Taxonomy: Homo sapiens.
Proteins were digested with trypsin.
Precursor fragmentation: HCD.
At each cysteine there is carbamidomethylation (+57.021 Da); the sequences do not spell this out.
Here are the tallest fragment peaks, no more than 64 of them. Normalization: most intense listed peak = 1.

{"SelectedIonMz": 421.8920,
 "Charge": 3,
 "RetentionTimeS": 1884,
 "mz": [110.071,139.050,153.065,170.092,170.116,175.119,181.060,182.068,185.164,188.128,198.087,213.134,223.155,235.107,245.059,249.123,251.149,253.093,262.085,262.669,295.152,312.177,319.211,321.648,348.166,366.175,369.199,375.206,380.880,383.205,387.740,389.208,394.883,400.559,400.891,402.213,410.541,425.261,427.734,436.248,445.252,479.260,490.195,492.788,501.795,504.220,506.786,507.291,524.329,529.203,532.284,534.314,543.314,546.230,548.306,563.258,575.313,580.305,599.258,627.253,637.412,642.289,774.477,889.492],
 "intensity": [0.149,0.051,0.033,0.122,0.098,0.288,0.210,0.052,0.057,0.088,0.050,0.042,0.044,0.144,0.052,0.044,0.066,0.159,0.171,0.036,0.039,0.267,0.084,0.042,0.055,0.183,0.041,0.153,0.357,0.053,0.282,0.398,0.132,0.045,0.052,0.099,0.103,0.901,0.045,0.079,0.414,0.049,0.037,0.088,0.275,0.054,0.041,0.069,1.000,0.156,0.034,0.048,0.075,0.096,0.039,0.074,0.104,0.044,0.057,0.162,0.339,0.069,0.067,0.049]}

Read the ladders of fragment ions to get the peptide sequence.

Given a precursor m/z of 421.8920 and a charge of 3+, the neutral mass equals 1262.654 Da.

From the C-terminus, the y series, with water plus one proton (19.018) as its origin:
y1 175.119: +156.101 = R
y2 312.177: +137.058 = H
y3 425.261: +113.084 = L/I
y4 524.329: +99.068 = V
y5 637.412: +113.083 = L/I
y6 774.477: +137.065 = H
y7 889.492: +115.015 = D
Last y ion to MH+: 374.17 = residues left unassigned

Beginning at a proton (1.007), read the b ions from the N-terminus:
b2 262.085: +261.078 = a gap, perhaps C(+57.02) + T, or M(+15.99) + N
b4 490.195: +228.110 = a gap, perhaps D + L/I, or E + V, or M + P
b5 627.253: +137.058 = H

Given the precursor mass, the b ion at 262.085 and the y ion at 889.492 break bonds that are 113.09 apart: L/I

Result: {261.078}LDHLVLHR, incomplete where a mass is shown. Each L may be isoleucine.

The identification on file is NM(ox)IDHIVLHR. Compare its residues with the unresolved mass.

261.078 Da is NM(ox), whose residues add up to 261.078.
Peptide mass: 1262.655 Da (calculated).

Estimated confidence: almost certain
Annotated peaks:
y1 175.119
y2 312.177
y3 425.261
y3^2 213.134
y4 524.329
y4^2 262.669
y5 637.412
y5^2 319.211
y6 774.477
y6^2 387.740
y7 889.492
y7^2 445.252
y8^2 501.795
y9^2 575.313
b2 262.085
b4 490.195
b5 627.253
y2-NH3 295.152
y7-H2O^2 436.248
y8-H2O^2 492.788
y9-CH4SO^2 543.314
b2-CH4SO 198.087
b2-NH3 245.059
b5-CH4SO 563.258
a5 599.258
precursor-CH4SO^3 400.559
internal-HI-CO 223.155
internal-HI 251.149
internal-DH 253.093
internal-IDH 366.175
internal-IDHI 479.260
immonium H 110.071
precursor-CH4SO^3 M+1 400.891